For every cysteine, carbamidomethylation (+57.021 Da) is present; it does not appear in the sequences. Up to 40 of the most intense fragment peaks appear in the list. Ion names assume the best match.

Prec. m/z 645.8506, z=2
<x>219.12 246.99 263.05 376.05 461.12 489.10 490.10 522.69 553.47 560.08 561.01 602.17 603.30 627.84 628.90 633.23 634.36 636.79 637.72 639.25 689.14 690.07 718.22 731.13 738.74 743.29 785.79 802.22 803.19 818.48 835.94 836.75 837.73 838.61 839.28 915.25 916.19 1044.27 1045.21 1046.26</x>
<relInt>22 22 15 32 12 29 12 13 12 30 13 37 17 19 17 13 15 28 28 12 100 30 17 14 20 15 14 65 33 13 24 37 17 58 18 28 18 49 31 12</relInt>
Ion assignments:
b2: 246.99
b3: 376.05
a4: 461.12
b4: 489.10
b4 M+1: 490.10
y9^2: 522.69
y5: 560.08
y5 M+1: 561.01
b5: 602.17
b5 M+1: 603.30
parent-H2O^2: 636.79
y6: 689.14
y6 M+1: 690.07
b6: 731.13
y7: 802.22
y7 M+1: 803.19
y8: 915.25
y8 M+1: 916.19
y9: 1044.27
y9 M+1: 1045.21
Proposed peptide: FVEILENDLAK - likely, 70%; else FVELIENDLAK - unlikely, 30%
Leucine and isoleucine cannot be told apart here.
Neutral mass: 1289.687 Da

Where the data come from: Digestion was done with trypsin. Fragmentation type: CID. Expect fragment mass errors of up to 0.5 m/z.